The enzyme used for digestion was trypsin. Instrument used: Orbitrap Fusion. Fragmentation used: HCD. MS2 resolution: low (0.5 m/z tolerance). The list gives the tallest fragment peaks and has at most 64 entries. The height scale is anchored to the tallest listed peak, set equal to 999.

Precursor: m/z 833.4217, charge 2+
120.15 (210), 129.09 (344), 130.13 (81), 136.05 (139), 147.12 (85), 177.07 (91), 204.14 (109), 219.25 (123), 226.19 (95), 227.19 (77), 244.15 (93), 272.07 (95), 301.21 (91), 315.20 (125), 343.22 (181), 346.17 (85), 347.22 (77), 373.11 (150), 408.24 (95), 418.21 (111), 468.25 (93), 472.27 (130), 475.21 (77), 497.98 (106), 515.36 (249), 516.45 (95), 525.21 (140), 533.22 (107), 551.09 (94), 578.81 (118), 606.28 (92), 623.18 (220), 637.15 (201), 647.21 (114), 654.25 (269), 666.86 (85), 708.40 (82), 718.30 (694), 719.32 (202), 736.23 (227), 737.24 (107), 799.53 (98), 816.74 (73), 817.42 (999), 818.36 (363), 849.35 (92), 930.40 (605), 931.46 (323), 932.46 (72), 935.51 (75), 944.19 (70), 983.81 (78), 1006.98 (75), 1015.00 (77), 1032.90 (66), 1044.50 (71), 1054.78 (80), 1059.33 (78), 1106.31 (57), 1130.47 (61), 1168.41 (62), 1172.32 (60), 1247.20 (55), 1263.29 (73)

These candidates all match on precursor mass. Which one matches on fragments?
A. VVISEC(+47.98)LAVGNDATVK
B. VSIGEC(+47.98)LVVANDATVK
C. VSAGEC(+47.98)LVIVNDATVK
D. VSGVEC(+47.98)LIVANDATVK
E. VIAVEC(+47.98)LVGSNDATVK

Best fit: D
Matched fragment ions of the b and y series: 5 for A, 10 for B, 7 for C, 14 for D and 6 for E.

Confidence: 90%
Fragment ions: 147.12 [y1]; 347.22 [y3]; 418.21 [y4]; 533.22 [y5]; 647.21 [y6]; 718.30 [y7]; 817.42 [y8]; 930.40 [y9]; 244.15 [b3]; 343.22 [b4]; 472.27 [b5]; 623.18 [b6]; 736.23 [b7]; 849.35 [b8]; 129.09 [y1-H2O]; 226.19 [b3-H2O]; 315.20 [a4]; 719.32 [y7+i]; 737.24 [b7+i]; 818.36 [y8+i]; 931.46 [y9+i]